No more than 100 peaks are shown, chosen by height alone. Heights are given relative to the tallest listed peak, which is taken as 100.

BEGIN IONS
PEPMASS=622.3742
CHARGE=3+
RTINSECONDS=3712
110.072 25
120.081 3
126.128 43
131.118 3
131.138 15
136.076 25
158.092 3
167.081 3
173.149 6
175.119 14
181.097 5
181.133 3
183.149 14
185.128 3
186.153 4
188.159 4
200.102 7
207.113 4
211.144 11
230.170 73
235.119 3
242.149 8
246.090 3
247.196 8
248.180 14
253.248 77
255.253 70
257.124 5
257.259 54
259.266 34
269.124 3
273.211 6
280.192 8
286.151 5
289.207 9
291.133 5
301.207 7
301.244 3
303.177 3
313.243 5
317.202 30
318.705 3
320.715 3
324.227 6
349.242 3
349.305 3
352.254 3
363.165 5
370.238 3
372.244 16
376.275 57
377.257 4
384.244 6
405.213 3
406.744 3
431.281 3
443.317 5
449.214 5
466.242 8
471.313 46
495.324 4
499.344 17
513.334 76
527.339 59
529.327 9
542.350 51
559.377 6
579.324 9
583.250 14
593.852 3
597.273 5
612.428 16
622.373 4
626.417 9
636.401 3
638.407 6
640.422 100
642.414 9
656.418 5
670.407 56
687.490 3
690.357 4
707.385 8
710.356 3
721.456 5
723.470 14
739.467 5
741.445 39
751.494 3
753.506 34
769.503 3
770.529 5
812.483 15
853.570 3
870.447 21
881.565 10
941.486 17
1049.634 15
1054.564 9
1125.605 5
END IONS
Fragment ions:
376.275,y1 +K(+229.16)
513.334,y2 +H
626.417,y3 +I
723.470,y4 +P
317.202,b1 +(+229.16)-S
527.339,b3 +PL
640.422,b4 +L
753.506,b5 +L
881.565,b6 +Q
495.324,y2-H2O
289.207,a1
499.344,a3
612.428,a4
853.570,a6
622.373,parent(3+)
324.227,int PLL
110.072,Imm-H
230.170,whole tag
126.128,reporter
131.138,reporter
Assignment: (+229.16)-SPLLLQM(+15.99)NPIHK(+229.16)
Certainty: high
Modifications: a TMT 6/10/11-plex tag on the N-terminus, oxidation on M7 and a TMT 6/10/11-plex tag on K12 | Elemental formula: C79[13C]8H147N19[15N]2O21S | Error: -0.1 ppm | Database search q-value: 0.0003 | Precursor neutral mass: 1864.101 Da | Order taken from the database: P2-L3, M7-N8
Likely interfering peptide: (+229.16)-AAVAQAALAYQLYQR, charge 3, m/z 622.69; its peaks: y1 175.119, y2 303.177, b2 372.244, y3 466.242, b3 471.313, b4 542.350, y4 579.324, b5 670.407, y5 707.385, b6 741.445, b7 812.483, y6 870.447, y7 941.486, y8 1054.564, y9 1125.605

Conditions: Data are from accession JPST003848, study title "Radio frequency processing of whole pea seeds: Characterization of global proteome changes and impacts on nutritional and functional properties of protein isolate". This sample is of Lathyrus oleraceus subsp. oleraceus origin. Sample conditions: material: seed protein isolate. Digestion was done with trypsin. Spectrometer: Q Exactive.